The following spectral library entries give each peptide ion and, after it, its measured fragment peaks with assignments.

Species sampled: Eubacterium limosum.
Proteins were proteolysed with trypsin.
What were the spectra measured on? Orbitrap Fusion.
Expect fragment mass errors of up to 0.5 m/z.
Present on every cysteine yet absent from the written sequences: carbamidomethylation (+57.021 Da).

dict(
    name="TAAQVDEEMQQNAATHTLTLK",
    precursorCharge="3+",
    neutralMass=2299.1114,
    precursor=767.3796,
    data=[(244.11, 2, "b3"), (372.19, 5, "b4"), (392.26, 3), (453.23, 3, "b5-H2O"), (454.25, 4, "b5-NH3"), (471.25, 8, "b5"), (472.31, 2, "b5 iso1"), (535.32, 3, "y10²⁺"), (663.33, 4, "y12²⁺"), (674.07, 2), (680.57, 8, "y18-H2O³⁺"), (681.44, 2), (686.54, 7), (687.24, 2), (698.27, 3, "b7-NH3"), (698.95, 2), (704.50, 9, "y19-NH3³⁺ or y19-H2O³⁺"), (709.98, 38, "y19³⁺"), (710.66, 38), (713.85, 4), (715.00, 9), (715.89, 4), (726.82, 7), (728.60, 7), (729.50, 5), (732.71, 26), (733.85, 7), (749.67, 4), (750.44, 3), (755.44, 3), (756.17, 5), (758.94, 7), (761.45, 3), (793.55, 11, "y14²⁺"), (821.35, 2), (858.04, 14, "y15²⁺"), (859.05, 5), (884.51, 3, "y8"), (894.06, 5), (903.24, 11), (903.94, 3), (906.32, 3), (907.28, 5), (915.57, 100, "y16²⁺"), (916.46, 34), (922.44, 2), (956.15, 4), (957.02, 3), (965.10, 93, "y17²⁺"), (966.06, 35), (1004.51, 3), (1020.24, 7), (1021.10, 12, "b19²⁺"), (1029.15, 41, "y18²⁺"), (1029.99, 16), (1045.50, 2), (1047.33, 4), (1055.59, 4), (1056.58, 3), (1064.68, 75, "y19²⁺"), (1065.54, 30), (1066.33, 4), (1100.53, 2), (1121.58, 2)]
)
Probability correct: 0.99

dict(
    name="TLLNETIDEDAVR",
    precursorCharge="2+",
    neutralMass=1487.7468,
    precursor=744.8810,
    data=[(282.22, 8), (328.24, 6), (446.34, 7), (460.32, 23, "y4"), (553.21, 13), (554.30, 8), (555.20, 7), (565.34, 6), (571.38, 18, "b5"), (572.31, 8), (573.13, 6), (589.37, 19, "y5"), (629.09, 25), (636.40, 8), (637.91, 100, "y11²⁺"), (655.52, 13), (672.52, 8, "b6"), (686.37, 9, "y6-H2O"), (702.65, 7), (704.45, 91, "y6"), (705.52, 19, "y6 iso1"), (710.72, 15), (713.76, 6), (714.57, 7), (718.09, 7), (723.31, 7), (724.42, 19), (726.63, 7), (727.57, 22), (731.44, 8), (732.37, 12), (733.23, 12), (734.32, 6), (736.05, 75, "precursor-H2O²⁺"), (736.91, 15), (767.50, 22, "b7-H2O"), (768.63, 12, "b7-H2O iso1"), (769.52, 7), (785.58, 12, "b7"), (786.64, 6, "b7 iso1"), (817.48, 29, "y7"), (818.45, 8, "y7 iso1"), (822.41, 6), (838.12, 8), (900.73, 9), (918.52, 74, "y8"), (919.54, 22, "y8 iso1"), (939.25, 8), (985.75, 10), (993.68, 7), (1012.69, 6, "b9-NH3"), (1029.50, 15, "b9"), (1030.40, 7, "b9 iso1"), (1047.62, 26, "y9"), (1048.46, 6, "y9 iso1"), (1144.54, 7), (1161.62, 44, "y10"), (1162.59, 16, "y10 iso1"), (1274.78, 20, "y11"), (1275.71, 16, "y11 iso1"), (1279.62, 6), (1296.61, 7, "b12-H2O"), (1297.72, 6), (1314.68, 10, "b12")]
)
Probability correct: 0.99

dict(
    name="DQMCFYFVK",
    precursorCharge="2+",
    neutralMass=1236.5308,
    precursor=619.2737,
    data=[(227.10, 7, "b2-NH3"), (244.05, 38, "b2"), (246.12, 8, "y2"), (375.12, 16, "b3"), (393.14, 18, "y3"), (417.08, 9), (474.07, 8), (498.20, 8, "y7²⁺"), (500.54, 9), (502.25, 12), (510.58, 7), (511.39, 5), (512.44, 17), (513.43, 9), (530.25, 90), (535.11, 6, "b4"), (539.96, 7), (549.70, 7), (556.23, 23, "y4"), (557.35, 8, "y4 iso1"), (558.12, 6), (562.53, 7), (568.67, 7), (572.65, 5), (573.67, 6), (579.72, 24), (582.43, 11), (583.53, 60), (584.57, 46), (588.73, 10), (590.18, 6), (591.41, 6), (592.48, 31), (593.36, 10), (595.82, 7), (597.50, 8), (598.29, 9), (601.04, 15), (601.67, 26), (602.34, 12), (603.19, 8), (604.33, 9), (607.19, 14), (609.96, 39, "precursor-H2O²⁺"), (610.87, 36), (613.34, 10), (668.29, 5), (682.34, 9, "b5"), (703.44, 19, "y5"), (744.87, 5), (750.35, 5), (801.03, 5), (804.43, 8), (836.44, 5), (845.26, 8, "b6"), (863.39, 48, "y6"), (864.31, 20, "y6 iso1"), (921.58, 6), (992.40, 9, "b7"), (994.37, 100, "y7"), (995.32, 31, "y7 iso1"), (1073.42, 8, "b8-H2O"), (1091.40, 25, "b8"), (1092.41, 16, "b8 iso1")]
)
Probability correct: 0.99